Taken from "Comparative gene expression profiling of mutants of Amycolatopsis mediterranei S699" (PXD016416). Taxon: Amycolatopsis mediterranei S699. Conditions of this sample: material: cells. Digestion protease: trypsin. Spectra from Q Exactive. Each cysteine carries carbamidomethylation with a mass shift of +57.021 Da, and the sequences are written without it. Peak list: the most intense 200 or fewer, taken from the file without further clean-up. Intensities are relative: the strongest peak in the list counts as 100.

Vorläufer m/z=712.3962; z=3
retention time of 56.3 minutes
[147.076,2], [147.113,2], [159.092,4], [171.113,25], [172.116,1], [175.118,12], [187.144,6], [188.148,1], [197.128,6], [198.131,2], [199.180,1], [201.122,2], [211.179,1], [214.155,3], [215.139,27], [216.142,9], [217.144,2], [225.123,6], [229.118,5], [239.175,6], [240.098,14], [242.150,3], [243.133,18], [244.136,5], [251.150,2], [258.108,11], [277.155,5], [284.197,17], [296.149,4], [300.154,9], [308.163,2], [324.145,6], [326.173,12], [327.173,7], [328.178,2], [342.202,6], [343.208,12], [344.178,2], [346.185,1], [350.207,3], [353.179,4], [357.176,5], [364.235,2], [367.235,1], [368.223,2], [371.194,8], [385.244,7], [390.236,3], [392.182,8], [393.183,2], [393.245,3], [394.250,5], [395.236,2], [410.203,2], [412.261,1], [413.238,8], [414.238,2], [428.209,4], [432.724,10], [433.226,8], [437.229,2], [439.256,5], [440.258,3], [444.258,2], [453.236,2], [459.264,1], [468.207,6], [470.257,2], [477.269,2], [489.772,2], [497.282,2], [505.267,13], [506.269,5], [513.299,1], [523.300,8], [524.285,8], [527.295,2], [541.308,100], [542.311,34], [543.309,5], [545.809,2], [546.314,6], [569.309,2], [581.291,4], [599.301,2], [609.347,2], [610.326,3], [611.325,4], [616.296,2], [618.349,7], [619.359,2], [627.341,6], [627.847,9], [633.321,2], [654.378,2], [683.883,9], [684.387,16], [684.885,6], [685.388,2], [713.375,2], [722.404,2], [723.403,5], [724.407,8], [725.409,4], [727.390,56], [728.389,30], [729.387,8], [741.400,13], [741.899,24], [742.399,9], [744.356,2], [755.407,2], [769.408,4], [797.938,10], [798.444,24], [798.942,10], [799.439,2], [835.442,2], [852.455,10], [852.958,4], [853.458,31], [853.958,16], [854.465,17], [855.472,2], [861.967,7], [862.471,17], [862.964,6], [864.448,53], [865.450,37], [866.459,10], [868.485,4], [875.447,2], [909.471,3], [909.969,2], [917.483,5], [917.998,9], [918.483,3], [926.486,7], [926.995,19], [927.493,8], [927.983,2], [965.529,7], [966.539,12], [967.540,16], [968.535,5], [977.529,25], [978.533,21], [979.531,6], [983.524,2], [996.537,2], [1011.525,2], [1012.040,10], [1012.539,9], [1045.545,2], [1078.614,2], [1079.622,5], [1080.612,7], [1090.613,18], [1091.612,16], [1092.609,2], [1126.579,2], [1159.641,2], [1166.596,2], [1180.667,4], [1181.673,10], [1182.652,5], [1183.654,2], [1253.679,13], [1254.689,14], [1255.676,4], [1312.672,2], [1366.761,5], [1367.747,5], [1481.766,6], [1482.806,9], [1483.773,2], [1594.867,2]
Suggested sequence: LGLEQLDLYLIHWPTPAR
Probability correct: 99%
Close rivals: none in contention
Calculated monoisotopic mass: 2134.1575 Da | Error: +4.3 ppm | Matched intensity: 67% | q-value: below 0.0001 | Protein match: Oxidoreductase (RAM_34775, A0A9R0P331) | Residues: 98-115 | Species: Amycolatopsis mediterranei | Observed mass: 2134.167 Da
Assigned peaks: immonium W = 159.09 | b2 = 171.11 | b2 isotope = 172.12 | y1 = 175.12 | int LD-CO = 201.12 | int QL-CO = 214.16 | int LE-CO = 215.14 | int LE-CO isotope = 216.14 | int LE-CO 2nd isotope = 217.14 | int LE-H2O = 225.12 | int LD = 229.12 | int EQ-H2O = 240.10 | int QL = 242.15 | int LE = 243.13 | int LE isotope = 244.14 | int IH = 251.15 | int EQ = 258.11 | int LY = 277.16 | b3 = 284.20 | int HW-CO = 296.15 | int GLE = 300.15 | int HW = 324.15 | int LDL = 342.20 | y3 = 343.21 | int LEQ-H2O = 353.18 | int QLD = 357.18 | int LIH = 364.24 | int LEQ = 371.19 | a4 = 385.24 | int LYL = 390.24 | int DLY = 392.18 | int DLY isotope = 393.18 | b4 = 413.24 | b4 isotope = 414.24 | y7++ = 432.72 | y7++ isotope = 433.23 | int IHW = 437.23 | y4 = 444.26 | int QLDL = 470.26 | int LDLY = 505.27 | int LDLY isotope = 506.27 | y5-H2O = 523.30 | y5-NH3 = 524.29 | int YLIH = 527.30 | y5 = 541.31 | y5 isotope = 542.31 | y9++ = 545.81 | y10++ = 627.34 | y10++ isotope = 627.85 | b6 = 654.38 | y11++ = 683.88 | y11++ isotope = 684.39 | y11++ 2nd isotope = 684.89 | y11++ 3rd isotope = 685.39 | y6 = 727.39 | y6 isotope = 728.39 | y6 2nd isotope = 729.39 | y12++ = 741.40 | b7 = 769.41 | b13++ = 797.94 | y14-NH3++ = 853.46 | y14-NH3++ isotope = 853.96 | y14-NH3++ 2nd isotope = 854.47 | y14++ = 861.97 | y7 = 864.45 | y7 isotope = 865.45 | y7 2nd isotope = 866.46 | y15-H2O++ = 917.48 | y15++ = 926.49 | y8 = 977.53 | y8 isotope = 978.53 | y8 2nd isotope = 979.53 | b9 = 1045.55 | y9 = 1090.61 | y9 isotope = 1091.61 | y9 2nd isotope = 1092.61 | y10 = 1253.68 | b11-NH3 = 1254.69 | y11 = 1366.76 | b13 = 1594.87